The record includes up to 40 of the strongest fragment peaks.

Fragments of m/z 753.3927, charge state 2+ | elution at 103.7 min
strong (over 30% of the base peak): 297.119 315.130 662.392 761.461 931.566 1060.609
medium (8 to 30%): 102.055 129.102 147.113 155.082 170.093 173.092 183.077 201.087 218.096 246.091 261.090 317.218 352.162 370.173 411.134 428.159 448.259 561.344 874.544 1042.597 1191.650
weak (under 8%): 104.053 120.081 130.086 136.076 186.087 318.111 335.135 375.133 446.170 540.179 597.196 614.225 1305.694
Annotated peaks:
ion	m/z
a1+	102.055
immonium M	104.053
y1-H2O+	129.102
y1-NH3+	130.086
y1+	147.113
a2+	173.092
b2-H2O+	183.077
internal AN	186.087
b2+	201.087
internal NM-CO	218.096
internal NM	246.091
internal ME	261.090
b3-H2O+	297.119
b3+	315.130
y3+	317.218
internal MEG	318.111
internal NME	375.133
b4-H2O+	428.159
b4+	446.170
y4+	448.259
y5+	561.344
b6-H2O+	614.225
y6+	662.392
y7+	761.461
y8+	874.544
y9+	931.566
y10-H2O+	1042.597
y10+	1060.609
y11+	1191.650
y12+	1305.694
Best candidate: EANMEGIVTIMGLK
Conf.: very high, 99%
Lower-ranked matches: nothing close
Modifications: none
Chemical formula: C64H112N16O21S2
Calculated monoisotopic mass: 1504.7629 Da
Explained intensity: 87%
Protein's organism: Mus musculus
Residues the ladder does not order: E1-A2, G12-L13

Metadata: Sampled organism(s): Mus musculus. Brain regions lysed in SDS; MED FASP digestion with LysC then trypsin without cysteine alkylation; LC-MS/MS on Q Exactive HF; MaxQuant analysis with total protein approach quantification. Recorded for this sample: strain: C57BL/10J; extract: SDS lysate, MED FASP LysC and trypsin digest. Digestion of the proteins employed trypsin. MS/MS on Q Exactive HF, fragmentation by HCD.